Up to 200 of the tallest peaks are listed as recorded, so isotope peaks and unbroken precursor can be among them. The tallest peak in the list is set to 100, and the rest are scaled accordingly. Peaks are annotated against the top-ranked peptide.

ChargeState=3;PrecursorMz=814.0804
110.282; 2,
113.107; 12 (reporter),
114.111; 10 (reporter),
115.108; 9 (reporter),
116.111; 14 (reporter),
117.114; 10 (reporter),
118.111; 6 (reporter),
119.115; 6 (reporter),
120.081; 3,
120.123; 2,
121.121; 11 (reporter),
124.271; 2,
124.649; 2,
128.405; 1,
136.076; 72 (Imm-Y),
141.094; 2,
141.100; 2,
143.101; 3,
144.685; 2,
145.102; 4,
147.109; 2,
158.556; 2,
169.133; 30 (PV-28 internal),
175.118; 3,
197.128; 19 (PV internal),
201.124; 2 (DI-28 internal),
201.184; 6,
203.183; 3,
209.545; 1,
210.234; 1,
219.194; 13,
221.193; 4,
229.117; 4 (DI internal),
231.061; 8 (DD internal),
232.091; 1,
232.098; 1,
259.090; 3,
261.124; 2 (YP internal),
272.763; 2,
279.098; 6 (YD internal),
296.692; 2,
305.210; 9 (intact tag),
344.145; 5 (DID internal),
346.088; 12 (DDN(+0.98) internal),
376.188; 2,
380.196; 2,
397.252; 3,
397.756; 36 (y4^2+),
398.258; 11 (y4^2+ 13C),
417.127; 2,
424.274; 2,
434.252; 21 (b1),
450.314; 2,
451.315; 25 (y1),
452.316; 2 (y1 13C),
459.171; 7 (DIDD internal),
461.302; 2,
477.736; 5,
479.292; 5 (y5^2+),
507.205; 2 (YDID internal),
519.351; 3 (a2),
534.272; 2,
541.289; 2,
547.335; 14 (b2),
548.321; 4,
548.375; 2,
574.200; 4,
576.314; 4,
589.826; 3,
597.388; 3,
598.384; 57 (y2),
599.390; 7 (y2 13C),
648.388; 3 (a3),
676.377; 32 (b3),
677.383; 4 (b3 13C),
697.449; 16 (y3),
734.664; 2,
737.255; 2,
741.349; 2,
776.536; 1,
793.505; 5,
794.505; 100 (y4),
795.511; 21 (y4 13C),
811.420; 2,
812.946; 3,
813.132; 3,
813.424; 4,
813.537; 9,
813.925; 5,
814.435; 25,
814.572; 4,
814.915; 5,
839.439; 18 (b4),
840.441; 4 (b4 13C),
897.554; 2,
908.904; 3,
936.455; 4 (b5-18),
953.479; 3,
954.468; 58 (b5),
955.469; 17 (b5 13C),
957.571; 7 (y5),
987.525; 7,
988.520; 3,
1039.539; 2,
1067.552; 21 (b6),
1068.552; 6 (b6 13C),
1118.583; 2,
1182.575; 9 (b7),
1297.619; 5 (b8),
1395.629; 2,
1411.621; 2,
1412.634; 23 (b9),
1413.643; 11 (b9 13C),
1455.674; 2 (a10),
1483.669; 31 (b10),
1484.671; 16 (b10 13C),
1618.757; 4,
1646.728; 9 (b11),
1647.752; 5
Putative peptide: (+304.21)-ELEYDIDDN(+0.98)AYPVFK(+304.21)
Estimated probability: 0.98
Theoretical neutral mass: 2439.2307 Da | Error: -4.6 ppm | Matched intensity: 80% | Cleavages seen: 14 of 14 | Protein's organism: Phaeodactylum tricornutum | Order not shown by the fragments: none

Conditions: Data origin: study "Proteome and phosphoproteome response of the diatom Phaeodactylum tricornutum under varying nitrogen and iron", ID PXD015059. The sample is from Phaeodactylum tricornutum. Conditions of this sample: material: cells. The sample was digested using trypsin. Measured on LTQ Orbitrap Velos.